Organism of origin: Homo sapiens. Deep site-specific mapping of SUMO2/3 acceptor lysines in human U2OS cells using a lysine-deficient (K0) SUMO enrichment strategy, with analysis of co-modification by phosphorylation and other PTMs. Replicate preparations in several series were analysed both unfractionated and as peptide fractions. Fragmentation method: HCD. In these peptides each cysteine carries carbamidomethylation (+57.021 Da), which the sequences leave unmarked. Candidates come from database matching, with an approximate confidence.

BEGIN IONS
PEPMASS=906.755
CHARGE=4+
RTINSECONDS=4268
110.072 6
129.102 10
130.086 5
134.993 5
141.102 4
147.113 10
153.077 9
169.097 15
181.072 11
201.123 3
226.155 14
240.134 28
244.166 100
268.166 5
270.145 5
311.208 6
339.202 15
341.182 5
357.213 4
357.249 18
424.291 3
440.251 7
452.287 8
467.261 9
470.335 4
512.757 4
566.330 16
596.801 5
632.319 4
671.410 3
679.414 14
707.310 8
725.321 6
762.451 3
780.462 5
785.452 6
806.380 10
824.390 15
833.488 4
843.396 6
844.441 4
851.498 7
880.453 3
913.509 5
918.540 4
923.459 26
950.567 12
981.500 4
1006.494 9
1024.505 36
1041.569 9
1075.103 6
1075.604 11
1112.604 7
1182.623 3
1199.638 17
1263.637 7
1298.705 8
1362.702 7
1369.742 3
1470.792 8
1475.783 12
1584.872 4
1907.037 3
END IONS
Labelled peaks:
y2 244.166
b10 1024.505
PAA internal 240.134
b9 923.459
y3 357.249
y11 1199.638
PGLAQV internal 566.330
PA internal 169.097
b8 824.390
PAAV internal 339.202
y2-H2O 226.155
b15 1475.783
b1 181.072
y21++ iso1 1075.604
b8-H2O 806.380
y1-H2O 129.102
y1 147.113
PGLAQ internal 467.261
b10-H2O 1006.494
y9 1041.569
a1 153.077
PAAVL internal 452.287
y14 1470.792
y12 1298.705
b7-H2O 707.310
b14 1362.702
b13 1263.637
y10 1112.604
imm(H) 110.072
b7 725.321
y7 785.452
y21++ 1075.103
TPAA internal 341.182
LPG internal 268.166
y8 913.509
TPA internal 270.145
b12++ 596.801
y1-NH3 130.086
b10++ 512.757
b13++ 632.319
y4 470.335
PA-CO internal 141.102
y6 671.410
y13 1369.742
TV internal 201.123
Possible sequences:
#1 (+43.01)-HPSTASTVVTPAAVLPGLAQVITAVSAQQNSNLIPK (99%)
Elemental formula: C159H267N45O51
Explained intensity: 84%
Cleavages seen: 22 of 35
Observed mass: 3622.991 Da
Stretches of unproven order: P2-T7, P11-A12, P16-I22, S31-N32